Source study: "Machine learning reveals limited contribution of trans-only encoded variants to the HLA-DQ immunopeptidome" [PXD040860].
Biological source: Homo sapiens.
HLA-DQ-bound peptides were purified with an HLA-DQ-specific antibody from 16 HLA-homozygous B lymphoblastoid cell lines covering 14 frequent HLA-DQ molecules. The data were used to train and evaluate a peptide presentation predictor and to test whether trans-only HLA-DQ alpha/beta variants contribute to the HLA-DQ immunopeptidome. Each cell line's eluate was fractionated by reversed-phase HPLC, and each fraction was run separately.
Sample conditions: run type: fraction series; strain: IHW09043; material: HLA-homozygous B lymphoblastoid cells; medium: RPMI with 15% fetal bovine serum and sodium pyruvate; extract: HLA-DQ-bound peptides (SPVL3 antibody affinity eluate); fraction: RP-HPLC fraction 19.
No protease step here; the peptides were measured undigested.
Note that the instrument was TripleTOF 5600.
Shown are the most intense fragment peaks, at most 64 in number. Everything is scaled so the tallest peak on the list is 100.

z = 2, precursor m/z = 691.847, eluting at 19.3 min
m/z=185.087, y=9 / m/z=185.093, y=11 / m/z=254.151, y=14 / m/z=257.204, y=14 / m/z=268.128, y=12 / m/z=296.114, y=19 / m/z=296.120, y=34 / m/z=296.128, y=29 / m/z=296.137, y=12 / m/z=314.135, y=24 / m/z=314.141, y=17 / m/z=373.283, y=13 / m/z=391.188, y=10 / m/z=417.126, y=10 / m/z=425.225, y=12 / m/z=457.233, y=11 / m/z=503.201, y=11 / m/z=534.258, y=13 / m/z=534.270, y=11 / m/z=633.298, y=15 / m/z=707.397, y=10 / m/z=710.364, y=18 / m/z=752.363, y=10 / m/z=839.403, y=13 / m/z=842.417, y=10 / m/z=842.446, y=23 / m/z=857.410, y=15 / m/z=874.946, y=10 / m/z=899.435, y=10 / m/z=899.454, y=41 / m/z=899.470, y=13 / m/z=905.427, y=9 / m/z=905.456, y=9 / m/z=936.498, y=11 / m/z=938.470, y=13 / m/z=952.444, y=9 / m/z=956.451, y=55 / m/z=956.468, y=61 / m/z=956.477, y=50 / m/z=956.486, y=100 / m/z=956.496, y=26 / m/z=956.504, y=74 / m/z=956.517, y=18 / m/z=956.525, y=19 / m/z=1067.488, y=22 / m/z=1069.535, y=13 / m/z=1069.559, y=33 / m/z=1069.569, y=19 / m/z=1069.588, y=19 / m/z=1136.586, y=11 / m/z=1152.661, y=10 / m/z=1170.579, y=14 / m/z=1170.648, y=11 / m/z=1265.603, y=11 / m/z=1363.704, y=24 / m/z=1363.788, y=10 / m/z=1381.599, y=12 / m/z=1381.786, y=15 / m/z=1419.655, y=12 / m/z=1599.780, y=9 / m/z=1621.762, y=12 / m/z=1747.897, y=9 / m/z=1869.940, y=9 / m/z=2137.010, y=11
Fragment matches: 842.446 [y8], 899.454 [y9], 956.477 [y10], 1069.559 [y11], 314.135 [b3], 936.498 [b10], 1136.586 [b12], 1265.603 [b13], 633.298 [b13^2+], 938.470 [y10-H2O], 296.128 [b3-H2O], 185.093 [a2]
Proposed sequence: DPTLGGPARAAEEV
Confidence: confident
PTMs: none
Elemental formula: C58H95N17O22
Share of listed intensity explained: 22%
Cleavages seen: 7 of 13
From protein: Signaling threshold-regulating transmembrane adapter 1 (SIT1, Q9Y3P8)
Protein's organism: Homo sapiens
Neutral mass: 1381.679 Da